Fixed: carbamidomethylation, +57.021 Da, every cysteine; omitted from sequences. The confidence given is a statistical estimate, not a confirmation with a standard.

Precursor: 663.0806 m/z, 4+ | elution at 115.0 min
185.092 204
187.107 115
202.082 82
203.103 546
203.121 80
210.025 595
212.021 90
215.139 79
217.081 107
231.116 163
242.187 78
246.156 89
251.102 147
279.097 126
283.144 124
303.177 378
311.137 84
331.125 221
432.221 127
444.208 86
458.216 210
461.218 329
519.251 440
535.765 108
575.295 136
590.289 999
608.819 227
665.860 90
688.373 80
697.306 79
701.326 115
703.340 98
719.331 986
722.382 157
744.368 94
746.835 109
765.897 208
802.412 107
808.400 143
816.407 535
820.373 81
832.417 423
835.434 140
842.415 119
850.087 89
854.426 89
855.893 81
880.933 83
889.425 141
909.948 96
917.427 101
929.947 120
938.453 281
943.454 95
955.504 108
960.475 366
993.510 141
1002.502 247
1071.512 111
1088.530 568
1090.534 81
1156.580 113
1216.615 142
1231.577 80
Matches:
1) TTSDQLKDETSNLKQQLEASEQR | secure, 99%
Modified residues: none
Formula: C107H181N33O45
Calculated mass: 2648.2889 Da
Bond coverage: 16 of 22
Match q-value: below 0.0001
Precursor neutral mass: 2648.293 Da
Marked peaks:
b2-H2O	185.09
internal-SN	202.08
b2	203.10
internal-SE	217.08
internal-LK	242.19
y2	303.18
internal-SDQ	331.13
y3	432.22
internal-SDQL	444.21
y4	519.25
y9-H2O²⁺	535.77
y5	590.29
y10²⁺	608.82
y6-H2O	701.33
y6	719.33
y12²⁺	722.38
y13²⁺	765.90
y7	832.42
y22³⁺	850.09
y15²⁺	880.93
b8	889.43
y16-NH3²⁺	929.95
y16²⁺	938.45
y8-NH3	943.45
y8	960.48
y17-H2O²⁺	993.51
y17²⁺	1002.50
y9-NH3	1071.51
y9	1088.53
y10	1216.62

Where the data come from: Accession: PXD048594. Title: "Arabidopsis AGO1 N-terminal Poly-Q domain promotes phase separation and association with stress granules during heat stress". The sample was taken from Arabidopsis thaliana. Recorded for this sample: material: seedlings, GFP immunoprecipitate. Enzymatic digestion was performed using trypsin. Analysis was carried out on Q Exactive Plus.